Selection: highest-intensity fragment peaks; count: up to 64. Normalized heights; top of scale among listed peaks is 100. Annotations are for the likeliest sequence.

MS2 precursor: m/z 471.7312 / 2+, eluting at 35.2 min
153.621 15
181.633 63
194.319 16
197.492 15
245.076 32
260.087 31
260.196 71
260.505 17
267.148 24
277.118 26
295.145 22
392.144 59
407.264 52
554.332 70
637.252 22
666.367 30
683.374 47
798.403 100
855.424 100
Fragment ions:
| m/z | ion |
|---|---|
| 245.076 | int. DE |
| 260.087 | b(3) |
| 260.196 | y(2) |
| 267.148 | int. FF-CO |
| 277.118 | int. EF |
| 295.145 | int. FF |
| 392.144 | int. DEF |
| 407.264 | y(3) |
| 554.332 | y(4) |
| 683.374 | y(5) |
| 798.403 | y(6) |
| 855.424 | y(7) |
Top candidate: SGDEFFLK
Probability correct: 99%
Other candidates: n/a
Formula: C44H63N9O14; Mass error: -1.7 ppm; Bond coverage: 6 of 7; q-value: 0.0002; Source protein: V-type proton ATPase subunit a, vacuolar isoform (VPH1, P32563); Precursor neutral mass: 941.448 Da; Order not shown by the fragments: L7-K8

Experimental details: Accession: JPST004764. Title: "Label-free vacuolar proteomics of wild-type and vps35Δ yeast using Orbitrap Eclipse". Organism of origin: Saccharomyces cerevisiae. The sample: strain: BY4741; material: isolated vacuoles; genotype: wild type; time: stationary phase. Peptides were generated by digestion with trypsin. Spectra were recorded on Orbitrap Eclipse using HCD fragmentation.